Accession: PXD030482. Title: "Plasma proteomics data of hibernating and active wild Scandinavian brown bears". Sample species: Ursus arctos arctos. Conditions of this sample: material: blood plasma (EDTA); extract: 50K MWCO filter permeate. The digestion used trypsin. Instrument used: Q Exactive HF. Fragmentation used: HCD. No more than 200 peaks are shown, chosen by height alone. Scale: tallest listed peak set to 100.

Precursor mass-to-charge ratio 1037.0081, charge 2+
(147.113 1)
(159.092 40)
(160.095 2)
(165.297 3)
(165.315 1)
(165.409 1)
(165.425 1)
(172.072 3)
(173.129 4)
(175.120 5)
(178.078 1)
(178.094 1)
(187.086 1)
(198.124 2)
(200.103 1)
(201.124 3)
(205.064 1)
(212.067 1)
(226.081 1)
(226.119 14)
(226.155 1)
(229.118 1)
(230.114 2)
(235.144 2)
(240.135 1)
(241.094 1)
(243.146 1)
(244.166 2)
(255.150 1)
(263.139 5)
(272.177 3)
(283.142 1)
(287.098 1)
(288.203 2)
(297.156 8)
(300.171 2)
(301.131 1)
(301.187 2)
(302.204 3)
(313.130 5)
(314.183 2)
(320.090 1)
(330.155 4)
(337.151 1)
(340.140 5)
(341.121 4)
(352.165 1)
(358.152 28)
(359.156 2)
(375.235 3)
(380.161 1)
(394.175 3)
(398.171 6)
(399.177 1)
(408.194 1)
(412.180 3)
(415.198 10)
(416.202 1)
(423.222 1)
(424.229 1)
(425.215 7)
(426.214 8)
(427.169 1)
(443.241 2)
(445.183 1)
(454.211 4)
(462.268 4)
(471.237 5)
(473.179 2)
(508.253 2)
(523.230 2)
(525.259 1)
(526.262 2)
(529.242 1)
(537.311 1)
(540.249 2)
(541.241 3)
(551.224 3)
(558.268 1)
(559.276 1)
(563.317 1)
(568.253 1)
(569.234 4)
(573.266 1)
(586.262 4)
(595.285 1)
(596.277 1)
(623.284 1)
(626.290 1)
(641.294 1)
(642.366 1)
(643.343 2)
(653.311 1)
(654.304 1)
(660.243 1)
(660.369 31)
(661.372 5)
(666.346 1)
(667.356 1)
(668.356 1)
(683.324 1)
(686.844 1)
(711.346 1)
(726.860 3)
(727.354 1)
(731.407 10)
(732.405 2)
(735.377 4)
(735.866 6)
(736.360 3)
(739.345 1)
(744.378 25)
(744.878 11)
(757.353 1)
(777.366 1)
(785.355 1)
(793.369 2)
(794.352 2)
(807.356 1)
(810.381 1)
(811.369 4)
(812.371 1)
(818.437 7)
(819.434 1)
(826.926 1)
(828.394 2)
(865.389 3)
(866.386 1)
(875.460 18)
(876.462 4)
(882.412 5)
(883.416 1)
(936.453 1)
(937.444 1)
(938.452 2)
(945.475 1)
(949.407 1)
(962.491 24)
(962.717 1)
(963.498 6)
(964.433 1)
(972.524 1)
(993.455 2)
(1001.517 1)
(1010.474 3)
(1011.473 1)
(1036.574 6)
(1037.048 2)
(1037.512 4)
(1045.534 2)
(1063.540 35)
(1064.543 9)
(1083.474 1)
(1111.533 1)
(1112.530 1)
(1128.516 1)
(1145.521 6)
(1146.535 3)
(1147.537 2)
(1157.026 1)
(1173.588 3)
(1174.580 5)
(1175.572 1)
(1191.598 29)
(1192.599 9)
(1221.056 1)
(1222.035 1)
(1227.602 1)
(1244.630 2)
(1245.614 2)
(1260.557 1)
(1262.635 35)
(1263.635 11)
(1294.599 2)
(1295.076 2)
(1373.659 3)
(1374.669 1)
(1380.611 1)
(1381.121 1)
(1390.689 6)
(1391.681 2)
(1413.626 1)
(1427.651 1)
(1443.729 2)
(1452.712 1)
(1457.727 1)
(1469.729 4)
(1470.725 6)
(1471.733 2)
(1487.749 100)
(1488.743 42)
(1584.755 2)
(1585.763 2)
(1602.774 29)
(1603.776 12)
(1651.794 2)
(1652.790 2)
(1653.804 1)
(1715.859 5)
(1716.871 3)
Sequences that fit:
- GNWLDPQAQTSGSAPTSSLR, probability 0.99
Modified residues: none; Explained intensity: 81%; Cleavages seen: 18 of 19; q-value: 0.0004; Precursor neutral mass: 2072.002 Da; Residues whose order the peaks leave open: G1-N2
Assigned peaks:
- y15, 1487.749
- y15 isotope, 1488.743
- immonium W, 159.092
- y13, 1262.635
- y11, 1063.540
- y6, 660.369
- y16, 1602.774
- y12, 1191.598
- b3, 358.152
- y15^2+, 744.378
- y10, 962.491
- y9, 875.460
- int. PQ, 226.119
- y16 isotope, 1603.776
- y15^2+ isotope, 744.878
- y13 isotope, 1263.635
- int. WLD, 415.198
- y7, 731.407
- y11 isotope, 1064.543
- y12 isotope, 1192.599
- int. PQA, 297.156
- int. PQAQ, 425.215
- y8, 818.437
- y10 isotope, 963.498
- y14, 1390.689
- y15-NH3^2+, 735.866
- y15-NH3, 1470.725
- y1, 175.120
- y6 isotope, 661.372
- b8, 882.412
- y17, 1715.859
- b3-H2O, 340.140
- b4, 471.237
- y12-NH3, 1174.580
- y15-H2O, 1469.729
- y9 isotope, 876.462
- int. SL-CO, 173.129
- a3, 330.155
- b3-NH3, 341.121
- y15-H2O^2+, 735.377
- b5, 586.262
- b4-NH3, 454.211
- b5-NH3, 569.234
- b7, 811.369
- y4, 462.268
- int. DPQA, 412.180
- y12-H2O, 1173.588
- b9, 1010.474
- y14-NH3, 1373.659
- y3, 375.235
- b2, 172.072
- b8-NH3, 865.389
- int. WL-CO, 272.177
- y17 isotope, 1716.871
- int. SL, 201.124
- a4, 443.241
- y14 isotope, 1391.681
- int. PQ-CO, 198.124
- b3 isotope, 359.156
- y2, 288.203
- y7 isotope, 732.405
- y13-H2O, 1244.630
- y11-H2O, 1045.534
- int. PQAQT, 526.262
- y13-NH3, 1245.614
- y16-H2O isotope, 1585.763
- b7-NH3, 794.352
- int. WL, 300.171
- int. QT, 230.114
- immonium W isotope, 160.095
- y16-H2O, 1584.755
- y15-NH3 isotope, 1471.733
- b7-H2O, 793.369
- y6-NH3, 643.343
- y14-NH3 isotope, 1374.669
- y14-H2O^2+, 686.844
- b5-H2O, 568.253
- y8 isotope, 819.434
- int. NW, 301.131
- y5, 563.317
- b8 isotope, 883.416
- int. WLD isotope, 416.202
- a5, 558.268
- b7 isotope, 812.371
- b8-NH3 isotope, 866.386
- int. QA, 200.103
- int. LD, 229.118
- a5 isotope, 559.276
- b9 isotope, 1011.473
- int. NWLD, 529.242